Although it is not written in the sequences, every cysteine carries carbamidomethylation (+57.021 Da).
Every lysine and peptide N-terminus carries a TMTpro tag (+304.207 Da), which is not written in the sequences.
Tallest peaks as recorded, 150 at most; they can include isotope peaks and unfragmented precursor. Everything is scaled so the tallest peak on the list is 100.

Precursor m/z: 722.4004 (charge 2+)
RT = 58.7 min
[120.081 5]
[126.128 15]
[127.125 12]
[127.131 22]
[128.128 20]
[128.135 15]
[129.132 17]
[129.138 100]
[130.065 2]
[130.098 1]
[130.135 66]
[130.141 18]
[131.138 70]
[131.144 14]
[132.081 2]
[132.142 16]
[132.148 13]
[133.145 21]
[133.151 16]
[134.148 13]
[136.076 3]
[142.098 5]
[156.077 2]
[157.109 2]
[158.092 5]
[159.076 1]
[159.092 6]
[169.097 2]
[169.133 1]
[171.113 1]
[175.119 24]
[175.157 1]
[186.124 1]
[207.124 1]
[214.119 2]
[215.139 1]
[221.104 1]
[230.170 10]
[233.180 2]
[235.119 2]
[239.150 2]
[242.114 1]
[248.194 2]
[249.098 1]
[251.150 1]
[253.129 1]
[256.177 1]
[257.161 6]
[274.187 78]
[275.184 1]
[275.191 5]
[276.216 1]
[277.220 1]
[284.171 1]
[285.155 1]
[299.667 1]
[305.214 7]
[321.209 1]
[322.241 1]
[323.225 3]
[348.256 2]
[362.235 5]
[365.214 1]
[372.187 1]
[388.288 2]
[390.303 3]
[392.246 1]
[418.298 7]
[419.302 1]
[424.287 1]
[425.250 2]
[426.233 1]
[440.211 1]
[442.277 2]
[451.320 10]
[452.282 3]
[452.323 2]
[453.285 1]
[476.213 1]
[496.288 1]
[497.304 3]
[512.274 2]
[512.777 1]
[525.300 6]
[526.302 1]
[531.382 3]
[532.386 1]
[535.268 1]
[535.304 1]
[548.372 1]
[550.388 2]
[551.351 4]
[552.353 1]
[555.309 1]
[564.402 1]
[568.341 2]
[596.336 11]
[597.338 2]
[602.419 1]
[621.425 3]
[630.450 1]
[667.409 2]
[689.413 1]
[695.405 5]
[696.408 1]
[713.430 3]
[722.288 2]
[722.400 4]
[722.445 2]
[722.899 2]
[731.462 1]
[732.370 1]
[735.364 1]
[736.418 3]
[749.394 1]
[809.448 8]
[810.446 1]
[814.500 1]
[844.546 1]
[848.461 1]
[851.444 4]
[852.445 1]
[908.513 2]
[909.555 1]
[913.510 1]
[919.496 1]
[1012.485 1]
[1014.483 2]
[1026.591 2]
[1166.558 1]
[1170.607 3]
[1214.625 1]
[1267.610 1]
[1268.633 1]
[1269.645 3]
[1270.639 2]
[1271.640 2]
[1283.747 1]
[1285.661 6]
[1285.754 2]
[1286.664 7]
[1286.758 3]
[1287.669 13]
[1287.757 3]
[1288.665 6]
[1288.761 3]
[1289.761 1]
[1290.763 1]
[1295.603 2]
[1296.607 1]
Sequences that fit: {"GYAVNVFDVR": "very high, 99%"}
PTMs: only the fixed ones
Molecular formula: C60[13C]7H103N15[15N]2O18
Mass error: +1.4 ppm
Intensity explained: 76%
Cleavages seen: 8 of 9
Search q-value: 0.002
Order not shown by the fragments: F7-D8
Matched peaks: 175.12 y1, 274.19 y2, 749.39 y6, 848.46 y7, 919.50 y8, 362.24 b1, 525.30 b2, 596.34 b3, 695.41 b4, 809.45 b5, 908.51 b6, 1170.61 b8, 157.11 y1-18, 158.09 y1-17, 256.18 y2-18, 257.16 y2-17, 372.19 y3-17, 732.37 y6-17, 497.30 a2, 568.34 a3, 667.41 a4, 722.40 p(2+), 171.11 internal AV, 186.12 internal VN-28, 214.12 internal VN, 285.16 internal AVN, 476.21 internal NVFD, 120.08 immonium F, 136.08 immonium Y, 305.21 intact tag, 126.13 reporter ion, 127.13 reporter ion, 127.13 reporter ion, 128.13 reporter ion, 128.14 reporter ion, 129.13 reporter ion, 129.14 reporter ion, 130.14 reporter ion, 130.14 reporter ion, 131.14 reporter ion, 131.14 reporter ion, 132.14 reporter ion, 132.15 reporter ion, 133.15 reporter ion, 133.15 reporter ion, 134.15 reporter ion, 275.19 y2 isotope, 526.30 b2 isotope, 597.34 b3 isotope, 696.41 b4 isotope, 722.90 p(2+) isotope, 810.45 b5 isotope

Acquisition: The sample originates from Rattus norvegicus. The digest was prepared with trypsin. Instrument and fragmentation method: Orbitrap Fusion, HCD.